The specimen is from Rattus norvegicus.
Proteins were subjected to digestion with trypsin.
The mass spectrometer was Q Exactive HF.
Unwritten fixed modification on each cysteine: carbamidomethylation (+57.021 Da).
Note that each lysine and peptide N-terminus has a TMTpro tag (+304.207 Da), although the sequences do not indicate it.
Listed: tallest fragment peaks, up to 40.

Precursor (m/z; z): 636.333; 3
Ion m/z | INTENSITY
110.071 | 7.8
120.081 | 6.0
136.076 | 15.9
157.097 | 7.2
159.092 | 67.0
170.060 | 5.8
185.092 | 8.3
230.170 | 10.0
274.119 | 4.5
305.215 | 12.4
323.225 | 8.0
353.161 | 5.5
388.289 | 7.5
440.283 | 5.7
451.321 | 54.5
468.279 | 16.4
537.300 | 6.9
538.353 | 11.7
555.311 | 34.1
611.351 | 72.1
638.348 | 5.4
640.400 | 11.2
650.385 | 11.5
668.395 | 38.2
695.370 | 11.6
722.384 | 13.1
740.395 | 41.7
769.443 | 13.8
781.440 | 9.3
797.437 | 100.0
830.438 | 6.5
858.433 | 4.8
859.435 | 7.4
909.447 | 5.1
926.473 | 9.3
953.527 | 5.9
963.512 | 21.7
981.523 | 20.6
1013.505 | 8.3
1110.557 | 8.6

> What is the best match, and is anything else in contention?
YSIEPSWECK - 0.99

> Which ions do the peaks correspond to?
  136.076 Imm-Y
  157.097 int PS-28
  159.092 Imm-W
  185.092 int PS
  274.119 int SW
  305.215 cleaved tag
  440.283 a1
  451.321 y1
  468.279 b1
  537.300 b2-18
  555.311 b2
  611.351 y2
  640.400 a3
  650.385 b3-18
  668.395 b3
  722.384 y3-18
  740.395 y3
  769.443 a4
  797.437 b4
  909.447 y4-17
  926.473 y4
  953.527 a6
  963.512 b6-18
  981.523 b6
  1013.505 y5
  1110.557 y6

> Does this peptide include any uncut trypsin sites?
Zero missed sites.

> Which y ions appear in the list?
y1, y2, y3, y4, y5 and y6.

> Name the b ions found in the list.
b1, b2, b3, b4 and b6.

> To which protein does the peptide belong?
Neuropilin and tolloid-like protein 1 (Neto1, D4AAD6), residues 88 to 97.